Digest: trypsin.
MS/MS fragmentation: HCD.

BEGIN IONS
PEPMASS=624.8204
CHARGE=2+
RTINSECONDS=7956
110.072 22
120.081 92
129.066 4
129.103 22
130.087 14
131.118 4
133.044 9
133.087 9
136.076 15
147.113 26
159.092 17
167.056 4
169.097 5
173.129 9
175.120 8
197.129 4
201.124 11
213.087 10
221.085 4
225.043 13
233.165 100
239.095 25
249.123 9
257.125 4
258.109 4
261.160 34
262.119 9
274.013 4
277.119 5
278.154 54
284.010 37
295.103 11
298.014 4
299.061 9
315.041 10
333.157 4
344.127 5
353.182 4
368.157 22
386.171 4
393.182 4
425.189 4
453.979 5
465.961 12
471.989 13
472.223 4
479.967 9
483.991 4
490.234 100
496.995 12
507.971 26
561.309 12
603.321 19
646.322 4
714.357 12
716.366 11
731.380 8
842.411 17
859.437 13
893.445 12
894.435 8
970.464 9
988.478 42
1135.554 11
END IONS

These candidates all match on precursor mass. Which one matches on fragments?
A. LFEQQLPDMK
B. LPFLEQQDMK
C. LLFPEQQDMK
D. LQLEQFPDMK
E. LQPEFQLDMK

Candidate A, LFEQQLPDMK. A count of matched b and y ions gives 11 for A, 4 for B, 4 for C, 5 for D and 4 for E.

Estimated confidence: 99%
Labelled peaks: 147.11 = y(1), 278.15 = y(2), 393.18 = y(3), 490.23 = y(4), 603.32 = y(5), 731.38 = y(6), 859.44 = y(7), 988.48 = y(8), 1135.55 = y(9), 261.16 = b(2), 646.32 = b(5), 129.10 = y(1)-18, 130.09 = y(1)-17, 472.22 = y(4)-18, 714.36 = y(6)-17, 842.41 = y(7)-17, 970.46 = y(8)-18, 233.17 = a(2), 213.09 = int. PD, 249.12 = int. FE-28, 257.13 = int. QQ, 258.11 = int. EQ, 277.12 = int. FE, 344.13 = int. PDM, 368.16 = int. EQQ-18, 386.17 = int. EQQ, 120.08 = imm(F)